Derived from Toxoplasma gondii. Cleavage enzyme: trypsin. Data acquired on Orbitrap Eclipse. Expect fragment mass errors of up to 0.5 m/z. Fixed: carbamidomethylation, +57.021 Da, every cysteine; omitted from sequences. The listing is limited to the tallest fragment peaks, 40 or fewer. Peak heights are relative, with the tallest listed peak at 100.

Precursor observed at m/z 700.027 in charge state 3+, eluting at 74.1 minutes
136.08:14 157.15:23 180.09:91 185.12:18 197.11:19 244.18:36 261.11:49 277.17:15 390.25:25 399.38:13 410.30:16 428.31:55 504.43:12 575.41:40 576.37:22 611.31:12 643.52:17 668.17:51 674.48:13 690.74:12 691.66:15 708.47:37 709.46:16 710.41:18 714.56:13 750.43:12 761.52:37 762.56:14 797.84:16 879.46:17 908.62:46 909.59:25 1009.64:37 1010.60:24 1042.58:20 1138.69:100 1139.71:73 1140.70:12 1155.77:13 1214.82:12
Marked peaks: y3 (390.25); y6 (750.43); y7 (879.46); y8 (1042.58); y9 (1155.77); b6 (714.56); y1-H2O (157.15); y4 or b4 (504.43); b13++ or y13++ (797.84); immonium Y (136.08)
Proposed sequence: KLDFPLTQLYEMDNSKR (confident, 99%)
PTMs: none | Molecular formula: C93H148N24O29S | Theoretical neutral mass: 2097.0565 Da | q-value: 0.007 | From protein: CAAX prenyl protease (TGME49_221170, A0A125YGE3) | Location: 235-251 | Protein's organism: Toxoplasma gondii | Precursor neutral mass: 2097.059 Da